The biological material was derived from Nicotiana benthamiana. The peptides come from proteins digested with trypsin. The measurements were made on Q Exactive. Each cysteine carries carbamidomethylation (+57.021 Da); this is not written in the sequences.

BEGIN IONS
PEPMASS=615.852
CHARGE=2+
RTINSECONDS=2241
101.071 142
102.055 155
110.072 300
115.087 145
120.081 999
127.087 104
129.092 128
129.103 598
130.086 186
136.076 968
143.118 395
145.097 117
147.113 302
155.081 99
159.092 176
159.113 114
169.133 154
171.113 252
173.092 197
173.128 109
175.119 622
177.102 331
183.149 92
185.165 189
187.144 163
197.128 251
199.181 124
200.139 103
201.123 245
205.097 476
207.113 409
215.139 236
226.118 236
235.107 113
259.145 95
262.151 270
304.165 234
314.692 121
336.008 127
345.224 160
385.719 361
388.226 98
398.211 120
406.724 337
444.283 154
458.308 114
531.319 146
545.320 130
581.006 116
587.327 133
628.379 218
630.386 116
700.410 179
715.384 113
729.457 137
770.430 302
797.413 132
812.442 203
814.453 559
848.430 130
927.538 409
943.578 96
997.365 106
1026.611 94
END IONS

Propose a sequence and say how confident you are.
GFVLNNQIAVR
Reliability: 99%

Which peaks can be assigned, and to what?
120.081 -> immonium F, 175.119 -> y1, 814.453 -> y7, 205.097 -> b2, 927.538 -> y8, 177.102 -> a2, 304.165 -> b3, 700.410 -> y6, 345.224 -> y3, 101.071 -> immonium Q, 458.308 -> y4, 1026.611 -> y9

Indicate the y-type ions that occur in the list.
y1, y3, y4, y6, y7, y8 and y9.

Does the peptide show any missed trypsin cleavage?
The peptide contains none.